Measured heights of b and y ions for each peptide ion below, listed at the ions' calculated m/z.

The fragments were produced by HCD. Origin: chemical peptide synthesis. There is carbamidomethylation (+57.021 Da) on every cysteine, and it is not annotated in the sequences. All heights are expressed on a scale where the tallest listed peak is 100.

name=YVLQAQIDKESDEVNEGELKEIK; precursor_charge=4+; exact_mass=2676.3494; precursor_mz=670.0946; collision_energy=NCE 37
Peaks
    263.14 , 100 <b2+>
    816.48 , 49 <y7+>
    260.20 , 46 <y2+>
    1059.57 , 39 <y9+>
    1059.58 , 39 <b9+>
    147.11 , 39 <y1+>
    517.33 , 28 <y4+>
    630.42 , 25 <y5+>
    945.53 , 21 <y8+>
    389.24 , 20 <y3+>
    1087.54 , 13 <y19++>
    530.29 , 12 <y9++>
    530.30 , 12 <b9++>
    376.22 , 9 <b3+>
    931.44 , 8 <b16++>
    931.45 , 8 <y16++>
    759.46 , 7 <y6+>
    1158.64 , 7 <y10+>
    1489.74 , 7 <y13+>
    408.74 , 6 <y7++>
    988.00 , 6 <y17++>
    579.82 , 6 <y10++>
    873.94 , 6 <y15++>
    473.27 , 5 <y8++>
    1287.68 , 5 <y11+>
    468.24 , 4 <y12+++>
    745.37 , 4 <y13++>
    1402.71 , 3 <y12+>
    809.89 , 3 <y14++>
    809.90 , 3 <b14++>
    1618.78 , 3 <y14+>
    1618.80 , 3 <b14+>
    575.32 , 3 <b5+>
    504.28 , 3 <b4+>
    315.71 , 3 <y5++>
    644.34 , 3 <y11++>
    703.38 , 2 <b6+>
    621.31 , 2 <y16+++>
    1746.88 , 1 <y15+>
    1151.57 , 1 <y20++>
    1390.68 , 1 <b12+>
    805.75 , 1 <y21+++>
    1052.03 , 1 <y18++>
    659.00 , 1 <y17+++>

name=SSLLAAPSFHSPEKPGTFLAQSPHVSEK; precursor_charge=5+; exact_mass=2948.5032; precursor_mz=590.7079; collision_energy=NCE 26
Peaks
    803.07 , 100 <y22+++>
    288.16 , 69 <b3+>
    749.39 , 43 <y14++>
    175.07 , 42 <b2+>
    850.43 , 39 <y24+++>
    826.75 , 37 <y23+++>
    696.37 , 36 <y6+>
    499.93 , 33 <y14+++>
    598.31 , 32 <b12++>
    783.40 , 24 <y7+>
    401.24 , 22 <b4+>
    585.64 , 21 <y16+++>
    784.41 , 20 <b23+++>
    147.11 , 19 <y1+>
    348.69 , 18 <y6++>
    647.00 , 16 <y18+++>
    692.69 , 16 <y19+++>
    599.31 , 16 <y5+>
    363.19 , 15 <y3+>
    456.23 , 15 <y8++>
    911.46 , 15 <y8+>
    770.72 , 13 <y21+++>
    982.50 , 11 <y9+>
    617.99 , 11 <y17+++>
    813.44 , 10 <y15++>
    741.71 , 10 <y20+++>
    548.29 , 9 <y10++>
    491.75 , 8 <y9++>
    926.48 , 8 <y17++>
    542.63 , 8 <y15+++>
    970.00 , 8 <y18++>
    462.26 , 7 <y4+>
    472.28 , 6 <b5+>
    392.20 , 6 <y7++>
    700.86 , 6 <y13++>
    621.83 , 5 <y11++>
    1038.53 , 5 <y19++>
    618.98 , 5 <b18+++>
    672.35 , 4 <y12++>
    984.51 , 4 <b19++>
    506.27 , 4 <b10++>
    276.16 , 4 <y2+>
    300.16 , 3 <y5++>
    536.28 , 3 <b16+++>

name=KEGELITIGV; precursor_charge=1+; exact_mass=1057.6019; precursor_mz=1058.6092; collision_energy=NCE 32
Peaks
    670.38 , 100 <b6+>
    557.29 , 71 <b5+>
    884.51 , 67 <b8+>
    771.42 , 65 <b7+>
    444.21 , 23 <b4+>
    258.14 , 13 <b2+>
    941.53 , 12 <b9+>
    315.17 , 5 <b3+>
    389.24 , 2 <y4+>
    288.19 , 2 <y3+>
    801.47 , 1 <y8+>

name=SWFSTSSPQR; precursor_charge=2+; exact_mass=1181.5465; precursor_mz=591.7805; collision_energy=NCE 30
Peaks
    909.44 , 100 <y8+>
    274.12 , 88 <b2+>
    762.37 , 76 <y7+>
    675.34 , 35 <y6+>
    574.29 , 31 <y5+>
    175.12 , 15 <y1+>
    487.26 , 12 <y4+>
    400.23 , 9 <y3+>
    421.19 , 7 <b3+>